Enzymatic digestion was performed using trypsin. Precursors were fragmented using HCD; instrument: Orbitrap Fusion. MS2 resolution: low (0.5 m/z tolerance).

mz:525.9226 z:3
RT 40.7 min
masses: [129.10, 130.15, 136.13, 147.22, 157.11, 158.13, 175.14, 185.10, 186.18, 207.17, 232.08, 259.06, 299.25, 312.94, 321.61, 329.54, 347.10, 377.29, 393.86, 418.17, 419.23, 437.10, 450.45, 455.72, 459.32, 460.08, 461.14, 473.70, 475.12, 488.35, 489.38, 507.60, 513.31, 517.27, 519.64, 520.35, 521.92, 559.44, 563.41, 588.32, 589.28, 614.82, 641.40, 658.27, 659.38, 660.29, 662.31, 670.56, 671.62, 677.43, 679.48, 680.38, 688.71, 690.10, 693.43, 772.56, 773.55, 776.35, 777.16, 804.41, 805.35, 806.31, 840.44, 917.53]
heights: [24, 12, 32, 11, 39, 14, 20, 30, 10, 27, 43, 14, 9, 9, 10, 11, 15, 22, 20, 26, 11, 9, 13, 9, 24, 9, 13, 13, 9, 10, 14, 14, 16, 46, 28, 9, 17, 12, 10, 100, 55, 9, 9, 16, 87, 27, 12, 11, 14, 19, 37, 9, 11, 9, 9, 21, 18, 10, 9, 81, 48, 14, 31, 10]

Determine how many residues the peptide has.
It has 15 residues.

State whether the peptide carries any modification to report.
No modification to report.

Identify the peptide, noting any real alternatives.
RGMDESQIAAVADGR
P(correct): 0.99
Could also be: none in contention

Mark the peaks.
| m/z | ion |
|---|---|
| 175.14 | y1 |
| 232.08 | y2 |
| 347.10 | y3 |
| 418.17 | y4 |
| 517.27 | y5 |
| 588.32 | y6 |
| 659.38 | y7 |
| 772.56 | y8 |
| 804.41 | b7 |
| 459.32 | b8(2+) |
| 157.11 | y1-H2O |
| 658.27 | b6-H2O |
| 393.86 | b7-H2O(2+) |
| 129.10 | a1 |
| 660.29 | y7 isotope |
| 805.35 | b7 isotope |

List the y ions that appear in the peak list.
y1, y2, y3, y4, y5, y6, y7 and y8.

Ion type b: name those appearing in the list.
b7 and b8.

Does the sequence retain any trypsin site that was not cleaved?
1 missed, following R1.

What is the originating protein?
S49 family peptidase (BK022_08455, A0A1S1P7E6), residues 214 to 228 (other genes whose proteins hold it: 1).